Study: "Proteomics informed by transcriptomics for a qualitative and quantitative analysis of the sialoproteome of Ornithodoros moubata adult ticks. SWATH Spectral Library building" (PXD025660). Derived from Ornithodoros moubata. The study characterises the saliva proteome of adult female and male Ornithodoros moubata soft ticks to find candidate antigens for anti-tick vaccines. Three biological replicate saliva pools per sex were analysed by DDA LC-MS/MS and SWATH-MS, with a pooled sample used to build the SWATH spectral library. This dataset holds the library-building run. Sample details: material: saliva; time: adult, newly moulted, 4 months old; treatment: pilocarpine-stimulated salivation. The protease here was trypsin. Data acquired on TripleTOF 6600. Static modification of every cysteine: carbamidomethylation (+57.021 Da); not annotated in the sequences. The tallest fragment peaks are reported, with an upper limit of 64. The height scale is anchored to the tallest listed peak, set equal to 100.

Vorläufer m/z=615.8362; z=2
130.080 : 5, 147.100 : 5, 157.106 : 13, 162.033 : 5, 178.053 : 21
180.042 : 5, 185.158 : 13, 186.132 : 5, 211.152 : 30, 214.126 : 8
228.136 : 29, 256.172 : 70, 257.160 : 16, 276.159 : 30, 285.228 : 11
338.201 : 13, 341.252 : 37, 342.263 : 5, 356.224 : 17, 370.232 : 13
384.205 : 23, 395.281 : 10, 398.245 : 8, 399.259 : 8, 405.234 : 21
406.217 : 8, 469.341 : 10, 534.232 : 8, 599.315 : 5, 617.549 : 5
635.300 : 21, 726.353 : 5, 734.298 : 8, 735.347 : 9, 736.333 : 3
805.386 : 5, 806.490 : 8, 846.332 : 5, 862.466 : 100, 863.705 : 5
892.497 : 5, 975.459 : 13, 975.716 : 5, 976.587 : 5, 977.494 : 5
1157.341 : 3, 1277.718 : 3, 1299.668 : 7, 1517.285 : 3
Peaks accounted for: y2 at 276.159; y4 at 534.232; y5 at 635.300; y7 at 805.386; y9 at 975.459; b3 at 256.172; y1-H2O at 157.106
Possible sequences: {"VGVIGAVTEETR": "very likely"}
Mods: none
Molecular formula: C52H91N15O19
Mass error: -3.0 ppm
Matched intensity: 24%
Bond coverage: 5 of 11
Organism: Ornithodoros moubata
Observed mass: 1229.658 Da
Order taken from the database: V1-V3, I4-G5, A6-V7, T11-R12